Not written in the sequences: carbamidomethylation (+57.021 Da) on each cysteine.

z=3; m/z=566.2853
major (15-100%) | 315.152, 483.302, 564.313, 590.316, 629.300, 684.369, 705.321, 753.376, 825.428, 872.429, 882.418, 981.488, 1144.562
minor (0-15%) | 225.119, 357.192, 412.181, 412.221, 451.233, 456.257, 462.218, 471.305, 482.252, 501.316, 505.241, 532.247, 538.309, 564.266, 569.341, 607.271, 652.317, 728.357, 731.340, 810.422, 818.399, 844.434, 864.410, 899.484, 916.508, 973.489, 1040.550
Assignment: RAEVIDMGPVPGNEGR, 99%
Molecular formula: C70H117N23O24S
Theoretical neutral mass: 1695.8363 Da
Mass error: -1.3 ppm
Cleavages seen: 7 of 15
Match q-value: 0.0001
Neutral mass: 1695.834 Da
Order not shown by the fragments: R1-E3, M7-G8, P9-V10, G12-R16
Ion assignments: 315.152 is y(6)++, 357.192 is b(3), 456.257 is b(4), 532.247 is y(5), 569.341 is b(5), 629.300 is y(6), 684.369 is b(6), 825.428 is y(8), 844.434 is a(8), 872.429 is b(8)

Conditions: organism=Arabidopsis thaliana. Conditions of this sample: extract: IgG bead affinity purification, in-gel tryptic digest. The protease used was trypsin. The instrument used was maXis.